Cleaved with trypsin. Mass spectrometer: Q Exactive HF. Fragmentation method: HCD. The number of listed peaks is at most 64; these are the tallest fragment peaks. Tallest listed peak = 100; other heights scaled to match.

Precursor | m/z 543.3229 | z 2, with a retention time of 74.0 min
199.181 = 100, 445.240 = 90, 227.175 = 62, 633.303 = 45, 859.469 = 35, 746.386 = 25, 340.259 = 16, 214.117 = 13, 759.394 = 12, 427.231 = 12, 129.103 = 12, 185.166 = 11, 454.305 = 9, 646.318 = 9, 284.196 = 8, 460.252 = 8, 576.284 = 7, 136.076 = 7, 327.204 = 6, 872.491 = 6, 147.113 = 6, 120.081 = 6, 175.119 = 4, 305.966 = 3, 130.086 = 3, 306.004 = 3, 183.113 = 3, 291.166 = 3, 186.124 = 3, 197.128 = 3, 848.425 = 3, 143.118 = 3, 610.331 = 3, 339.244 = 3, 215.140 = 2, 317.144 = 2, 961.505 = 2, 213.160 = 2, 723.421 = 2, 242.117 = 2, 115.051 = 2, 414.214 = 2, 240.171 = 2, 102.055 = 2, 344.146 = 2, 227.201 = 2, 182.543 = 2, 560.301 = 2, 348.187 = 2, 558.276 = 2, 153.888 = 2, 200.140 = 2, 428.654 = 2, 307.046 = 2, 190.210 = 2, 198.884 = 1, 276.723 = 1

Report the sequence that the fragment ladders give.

With m/z 543.3229 and charge 2+, the precursor has a neutral mass of 1084.631 Da.

y ladder (C-terminus first), start = water + proton (19.018):
y1 147.113: +128.095 = K
y3 291.166: +144.053 = maybe G + S; order not shown
y4 348.187: +57.021 = G
y5 445.240: +97.053 = P
y6 576.284: +131.044 = M
y7 633.303: +57.019 = G
y8 746.386: +113.083 = L/I
y9 859.469: +113.083 = L/I
Between the last y ion and the whole peptide (MH+): 226.17 = a mass that would fit L/I + L/I

b fragments, read from the N-terminus, starting with one proton (1.007):
b2 227.175: +226.168 = a mass that would fit L/I + L/I
b3 340.259: +113.084 = L/I

That gives [226.168 Da]LLGMPG[144.053 Da]K; these steps do not settle the rest. Mass does not tell L from I, so L stands for either.

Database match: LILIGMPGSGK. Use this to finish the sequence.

226.168: LI, 226.168 by calculation
144.053: SG, 144.053 by calculation
The peptide's calculated mass is 1084.631 Da.

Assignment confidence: firm
What each peak is:
129.103 y1-H2O
130.086 y1-NH3
147.113 y1
186.124 y2-H2O
199.181 a2
214.117 y5-H2O^2
227.175 b2
284.196 int. LIG
291.166 y3
340.259 b3
348.187 y4
427.231 y5-H2O
445.240 y5
558.276 y6-H2O
576.284 y6
633.303 y7
746.386 y8
859.469 y9